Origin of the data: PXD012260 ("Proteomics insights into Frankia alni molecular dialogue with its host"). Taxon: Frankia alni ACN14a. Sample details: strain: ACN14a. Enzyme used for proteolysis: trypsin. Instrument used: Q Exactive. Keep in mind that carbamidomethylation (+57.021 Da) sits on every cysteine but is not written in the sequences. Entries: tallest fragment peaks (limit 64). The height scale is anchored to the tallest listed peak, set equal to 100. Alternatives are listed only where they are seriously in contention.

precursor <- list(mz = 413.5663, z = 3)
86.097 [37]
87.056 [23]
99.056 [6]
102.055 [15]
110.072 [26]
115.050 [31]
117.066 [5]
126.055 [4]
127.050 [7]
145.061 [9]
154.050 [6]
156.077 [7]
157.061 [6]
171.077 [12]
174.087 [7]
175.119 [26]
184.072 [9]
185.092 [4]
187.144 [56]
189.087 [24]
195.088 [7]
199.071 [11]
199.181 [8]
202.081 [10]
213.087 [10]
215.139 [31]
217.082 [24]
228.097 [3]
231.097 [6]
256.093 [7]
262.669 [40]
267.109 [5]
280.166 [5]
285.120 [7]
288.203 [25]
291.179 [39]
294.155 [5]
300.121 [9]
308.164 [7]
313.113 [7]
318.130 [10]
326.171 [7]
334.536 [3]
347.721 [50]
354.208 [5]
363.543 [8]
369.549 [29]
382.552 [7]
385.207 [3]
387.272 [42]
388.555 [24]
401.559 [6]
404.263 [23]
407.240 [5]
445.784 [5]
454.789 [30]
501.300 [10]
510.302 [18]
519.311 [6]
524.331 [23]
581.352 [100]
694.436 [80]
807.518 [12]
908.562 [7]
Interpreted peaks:
| m/z | ion |
|---|---|
| 175.119 | y1 |
| 288.203 | y2 |
| 387.272 | y3 |
| 524.331 | y4 |
| 262.669 | y4^2 |
| 581.352 | y5 |
| 291.179 | y5^2 |
| 694.436 | y6 |
| 347.721 | y6^2 |
| 807.518 | y7 |
| 404.263 | y7^2 |
| 908.562 | y8 |
| 454.789 | y8^2 |
| 519.311 | y9^2 |
| 115.050 | b2 |
| 202.081 | b3 |
| 445.784 | y8-18^2 |
| 510.302 | y9-18^2 |
| 184.072 | b3-18 |
| 313.113 | b4-18 |
| 87.056 | a2 |
| 174.087 | a3 |
| 117.066 | int(GS-28) |
| 127.050 | int(GS-18) |
| 145.061 | int(GS) |
| 187.144 | int(TL-28) |
| 189.087 | int(SE-28) |
| 195.088 | int(GH) |
| 199.071 | int(SE-18) |
| 213.087 | int(ET-18) |
| 215.139 | int(TL) |
| 217.082 | int(SE) |
| 231.097 | int(ET) |
| 294.155 | int(GHV) |
| 300.121 | int(SET-18) |
| 318.130 | int(SET) |
| 407.240 | int(LGHV) |
| 86.097 | L/I immonium |
| 102.055 | E immonium |
| 110.072 | H immonium |
Putative peptide: GGSETLLGHVLR
Reliability: near certain
Modifications: none | Theoretical neutral mass: 1237.6779 Da | Backbone bonds with an ion: 10 of 11 | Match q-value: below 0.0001 | Precursor neutral mass: 1237.677 Da | Residues whose order the peaks leave open: none